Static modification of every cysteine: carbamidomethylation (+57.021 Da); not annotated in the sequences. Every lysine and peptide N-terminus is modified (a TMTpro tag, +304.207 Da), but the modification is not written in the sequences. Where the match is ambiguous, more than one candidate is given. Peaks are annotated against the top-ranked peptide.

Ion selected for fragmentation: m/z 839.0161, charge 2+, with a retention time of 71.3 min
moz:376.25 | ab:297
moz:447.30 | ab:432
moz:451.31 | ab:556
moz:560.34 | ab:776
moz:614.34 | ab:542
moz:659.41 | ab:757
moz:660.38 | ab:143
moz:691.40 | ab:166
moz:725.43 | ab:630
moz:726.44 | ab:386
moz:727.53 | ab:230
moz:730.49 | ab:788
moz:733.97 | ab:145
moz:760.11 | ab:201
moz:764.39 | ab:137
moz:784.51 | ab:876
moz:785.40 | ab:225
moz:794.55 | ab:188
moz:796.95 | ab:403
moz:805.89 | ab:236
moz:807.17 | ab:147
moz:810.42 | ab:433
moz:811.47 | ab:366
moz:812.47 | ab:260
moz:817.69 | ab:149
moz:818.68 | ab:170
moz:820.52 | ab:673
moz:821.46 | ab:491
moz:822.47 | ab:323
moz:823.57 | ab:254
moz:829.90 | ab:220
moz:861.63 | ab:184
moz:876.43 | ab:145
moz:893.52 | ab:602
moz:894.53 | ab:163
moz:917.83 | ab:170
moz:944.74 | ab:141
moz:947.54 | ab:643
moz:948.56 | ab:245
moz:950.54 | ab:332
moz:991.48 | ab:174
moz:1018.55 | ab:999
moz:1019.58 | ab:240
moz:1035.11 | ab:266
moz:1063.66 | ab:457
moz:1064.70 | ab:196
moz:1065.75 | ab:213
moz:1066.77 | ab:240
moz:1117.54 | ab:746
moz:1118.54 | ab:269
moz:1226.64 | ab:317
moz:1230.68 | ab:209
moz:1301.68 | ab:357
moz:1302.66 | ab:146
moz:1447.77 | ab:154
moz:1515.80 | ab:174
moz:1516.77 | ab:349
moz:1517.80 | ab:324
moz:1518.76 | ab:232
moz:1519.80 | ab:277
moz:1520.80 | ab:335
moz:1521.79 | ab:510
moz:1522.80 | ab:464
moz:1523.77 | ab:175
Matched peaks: 376.25 [b1], 447.30 [a2], 451.31 [y1], 614.34 [y2], 659.41 [b4], 660.38 [b4 isotope], 730.49 [b5], 784.51 [y4], 785.40 [y4 isotope], 829.90 [precursor-H2O++], 893.52 [b6], 894.53 [b6 isotope], 947.54 [y5], 948.56 [y5 isotope], 950.54 [b7], 1018.55 [y6], 1019.58 [y6 isotope], 1063.66 [b8], 1064.70 [b8 isotope], 1226.64 [b9], 1301.68 [y9], 1302.66 [y9 isotope]
Best match: AVALAYGIYK (prob. 0.98)
Neutral mass: 1676.018 Da

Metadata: The sample comes from Homo sapiens. Conditions of this sample: material: retina (macular punch inferior to fovea); mixed in multiplex: post-mortem interval 12 h and 18 h, 7 donors; fraction: high pH fraction 35% acetonitrile. Digestion was done with trypsin. The peptide ions were fragmented by CID; the mass spectrometer was Orbitrap Eclipse. Fragment m/z values are accurate only to about 0.5.